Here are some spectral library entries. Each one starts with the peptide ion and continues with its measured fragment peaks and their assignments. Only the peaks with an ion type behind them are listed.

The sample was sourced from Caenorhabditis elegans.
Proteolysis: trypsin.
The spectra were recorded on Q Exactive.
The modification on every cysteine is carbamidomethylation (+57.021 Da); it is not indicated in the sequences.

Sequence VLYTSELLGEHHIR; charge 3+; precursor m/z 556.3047
{136.075, 633} (imm(Y))
{175.119, 272} (y(1))
{185.165, 1000} (a(2))
{213.159, 601} (b(2))
{288.202, 88} (y(2))
{374.694, 64} (y(6)^2+)
{562.322, 239} (y(4))
{595.814, 304} (y(10)^2+)
{646.342, 273} (y(11)^2+)
{719.357, 176} (y(12)-NH3^2+)
{748.381, 705} (y(6))
{861.471, 439} (y(7))
{1190.629, 99} (y(10))
How sure: firm

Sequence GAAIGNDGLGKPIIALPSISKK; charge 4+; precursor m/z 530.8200
{147.113, 101} (y(1))
{200.103, 335} (b(3))
{330.208, 298} (y(6)^2+)
{362.239, 99} (y(3))
{385.210, 38} (internal PSIS)
{513.302, 102} (internal PSISK)
{526.315, 88} (prec-H2O^4+)
{562.355, 109} (y(5))
{659.408, 1000} (y(6))
{761.489, 111} (y(15)^2+)
{772.494, 130} (y(7))
{843.524, 420} (y(8))
{871.489, 150} (b(19)-NH3^2+)
{956.612, 41} (y(9))
{1166.747, 160} (y(11))
How sure: good

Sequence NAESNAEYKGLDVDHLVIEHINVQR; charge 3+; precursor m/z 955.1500
{303.179, 77} (y(2))
{315.129, 148} (b(3))
{383.716, 100} (y(6)^2+)
{402.159, 133} (b(4))
{516.286, 353} (y(4))
{629.369, 122} (y(5))
{679.381, 120} (y(11)^2+)
{679.886, 154} (y(11)^2+ iso1)
{766.427, 591} (y(6))
{822.367, 194} (b(15)^2+)
{843.941, 135} (y(14)^2+)
{878.910, 481} (b(16)^2+)
{895.474, 750} (y(7))
{928.441, 503} (b(17)^2+)
{928.994, 694} (y(16)^2+)
{949.136, 146} (prec-H2O^3+)
{1008.557, 1000} (y(8))
{1074.577, 139} (y(18)^2+)
{1107.633, 608} (y(9))
{1231.621, 398} (b(22)^2+)
{1506.654, 179} (b(14))
How sure: firm

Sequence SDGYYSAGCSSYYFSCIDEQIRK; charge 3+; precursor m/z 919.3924
{203.067, 313} (b(2))
{251.104, 87} (internal YS)
{260.087, 731} (b(3))
{303.213, 95} (y(2))
{336.121, 105} (internal DGY)
{395.158, 670} (a(4))
{416.297, 90} (y(3))
{423.150, 311} (b(4))
{544.354, 108} (y(4))
{673.400, 496} (y(5))
{788.428, 361} (y(6))
{811.396, 119} (y(12)^2+)
{898.428, 136} (y(14)^2+)
{901.506, 115} (y(7))
{1006.949, 751} (y(16)^2+)
{1085.980, 1000} (y(18)^2+)
{1148.577, 803} (y(9))
{1167.525, 738} (y(19)^2+)
{1295.638, 793} (y(10))
{1458.698, 547} (y(11))
How sure: firm